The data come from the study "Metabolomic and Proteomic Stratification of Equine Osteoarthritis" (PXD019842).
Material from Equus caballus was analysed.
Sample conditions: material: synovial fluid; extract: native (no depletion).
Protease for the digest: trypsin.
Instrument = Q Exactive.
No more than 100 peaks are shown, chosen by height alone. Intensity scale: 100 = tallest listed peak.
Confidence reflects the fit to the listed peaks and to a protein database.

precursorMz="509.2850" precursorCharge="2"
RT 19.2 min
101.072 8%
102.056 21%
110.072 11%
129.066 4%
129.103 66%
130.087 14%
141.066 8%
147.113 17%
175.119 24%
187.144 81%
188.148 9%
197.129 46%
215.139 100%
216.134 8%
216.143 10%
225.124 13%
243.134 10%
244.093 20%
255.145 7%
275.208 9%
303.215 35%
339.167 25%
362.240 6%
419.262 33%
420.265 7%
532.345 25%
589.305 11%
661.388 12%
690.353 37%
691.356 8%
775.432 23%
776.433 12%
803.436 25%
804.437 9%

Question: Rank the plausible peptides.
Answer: ELNELGSKK
Certainty: 99%
Alternative assignments: n/a

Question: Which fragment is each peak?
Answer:
| m/z | ion |
|---|---|
| 102.056 | a1 |
| 129.103 | y1-H2O |
| 130.087 | y1-NH3 |
| 147.113 | y1 |
| 215.139 | a2 |
| 216.134 | int SK |
| 216.143 | a2 isotope |
| 225.124 | b2-H2O |
| 243.134 | b2 |
| 244.093 | int NE |
| 275.208 | y2 |
| 339.167 | b3-H2O |
| 362.240 | y3 |
| 419.262 | y4 |
| 420.265 | y4 isotope |
| 532.345 | y5 |
| 661.388 | y6 |
| 775.432 | y7 |
| 776.433 | y7 isotope |

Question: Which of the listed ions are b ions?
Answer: b2.